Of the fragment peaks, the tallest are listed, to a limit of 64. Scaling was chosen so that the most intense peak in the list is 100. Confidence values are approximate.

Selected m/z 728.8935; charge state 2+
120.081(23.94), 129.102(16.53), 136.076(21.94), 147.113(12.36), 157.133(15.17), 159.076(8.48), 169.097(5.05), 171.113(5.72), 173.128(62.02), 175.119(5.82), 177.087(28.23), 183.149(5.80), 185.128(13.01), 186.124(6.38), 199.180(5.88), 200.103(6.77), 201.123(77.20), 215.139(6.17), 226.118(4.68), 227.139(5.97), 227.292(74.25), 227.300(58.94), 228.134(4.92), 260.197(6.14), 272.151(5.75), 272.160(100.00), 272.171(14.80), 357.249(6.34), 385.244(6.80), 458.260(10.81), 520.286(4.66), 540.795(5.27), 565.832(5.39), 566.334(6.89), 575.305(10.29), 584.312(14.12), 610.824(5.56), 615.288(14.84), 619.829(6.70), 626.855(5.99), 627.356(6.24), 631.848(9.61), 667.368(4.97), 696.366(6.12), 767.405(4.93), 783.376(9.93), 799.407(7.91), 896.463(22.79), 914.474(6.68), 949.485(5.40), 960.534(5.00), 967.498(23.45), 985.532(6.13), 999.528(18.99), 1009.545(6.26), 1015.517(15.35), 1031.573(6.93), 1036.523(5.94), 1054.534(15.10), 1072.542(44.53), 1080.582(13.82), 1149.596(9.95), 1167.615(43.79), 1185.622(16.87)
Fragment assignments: y2 = 177.087; y5 = 458.260; y7 = 696.366; y8 = 767.405; y9 = 914.474; y10 = 1015.517; y11 = 1072.542; y12 = 1185.622; b2 = 201.123; b3 = 272.160; b4 = 385.244; b10 = 999.528; b12 = 1167.615; b12 2+ = 584.312; y2-H2O = 159.076; y9-H2O = 896.463; y11-H2O = 1054.534; y13-H2O 2+ = 619.829; b12-H2O = 1149.596; b12-H2O 2+ = 575.305; b13-H2O 2+ = 631.848; b14-H2O 2+ = 667.368; a2 = 173.128; a4 = 357.249; internal-LA-CO = 157.133; internal-PA = 169.097; internal-LG = 171.113; internal-LA = 185.128; Imm-F = 120.081
First choice: SLALGTFAHTPALAS
Estimated confidence: 99%
Formula: C66H105N17O20; Calculated mass: 1455.7722 Da; Precursor mass error: +0.2 ppm; Intensity explained: 60%; Cleavages seen: 10 of 14; Source protein: Insulin-like growth factor-binding protein complex acid labile subunit (IGFALS, P35858); Protein positions: 136-150; Observed mass: 1455.772 Da; Specificity: one end was not made by the enzyme

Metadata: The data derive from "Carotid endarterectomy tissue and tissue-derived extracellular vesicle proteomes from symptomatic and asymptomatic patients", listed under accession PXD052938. The sample comes from Homo sapiens. Enzymatic digestion was performed using trypsin. Mass spectrometer Orbitrap Exploris 480, fragmentation HCD.